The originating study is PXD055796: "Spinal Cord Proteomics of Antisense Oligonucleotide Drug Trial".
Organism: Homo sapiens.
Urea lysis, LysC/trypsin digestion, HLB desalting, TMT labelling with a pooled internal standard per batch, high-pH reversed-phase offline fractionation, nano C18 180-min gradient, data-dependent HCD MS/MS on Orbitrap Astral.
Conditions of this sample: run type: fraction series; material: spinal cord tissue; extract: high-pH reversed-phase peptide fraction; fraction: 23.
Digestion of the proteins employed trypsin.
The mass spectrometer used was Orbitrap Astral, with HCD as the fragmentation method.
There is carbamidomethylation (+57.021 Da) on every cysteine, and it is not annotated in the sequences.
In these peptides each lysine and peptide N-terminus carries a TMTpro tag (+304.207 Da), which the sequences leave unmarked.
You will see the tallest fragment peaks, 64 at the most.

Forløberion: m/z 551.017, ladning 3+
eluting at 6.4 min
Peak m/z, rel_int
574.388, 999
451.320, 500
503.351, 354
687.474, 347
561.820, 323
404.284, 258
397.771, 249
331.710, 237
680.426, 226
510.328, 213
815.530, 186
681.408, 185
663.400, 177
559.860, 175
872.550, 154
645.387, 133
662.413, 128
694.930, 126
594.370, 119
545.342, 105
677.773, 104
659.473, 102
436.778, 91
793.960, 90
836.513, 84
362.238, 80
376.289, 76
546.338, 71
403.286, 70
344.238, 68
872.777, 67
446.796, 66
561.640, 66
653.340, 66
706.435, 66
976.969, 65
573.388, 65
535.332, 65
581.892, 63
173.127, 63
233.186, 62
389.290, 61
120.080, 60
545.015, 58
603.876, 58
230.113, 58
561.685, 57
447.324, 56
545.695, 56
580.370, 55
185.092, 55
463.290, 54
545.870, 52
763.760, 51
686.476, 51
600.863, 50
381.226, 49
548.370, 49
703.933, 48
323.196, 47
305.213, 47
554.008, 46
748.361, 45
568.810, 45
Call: VVAIQGVQTK
Reliability: near certain, 99%
PTMs: only the fixed ones; Formula: C62[13C]14H133N15[15N]4O20; Share of listed intensity explained: 51%; Backbone bonds with an ion: 8 of 9; Protein match: Fibroblast growth factor 13 (FGF13, Q92913); Organism: Homo sapiens; Neutral mass: 1650.029 Da
Fragment assignments:
- 230.11: internal QT
- 305.21: cleaved tag
- 331.71: y3-H2O^2
- 376.29: a1
- 404.28: b1
- 451.32: y1
- 503.35: b2
- 545.02: prec-H2O^3
- 545.34: prec-NH3^3
- 574.39: b3
- 659.47: a4
- 662.41: y3-H2O
- 663.40: y3-NH3
- 680.43: y3
- 687.47: b4
- 815.53: b5
- 836.51: y5
- 872.55: b6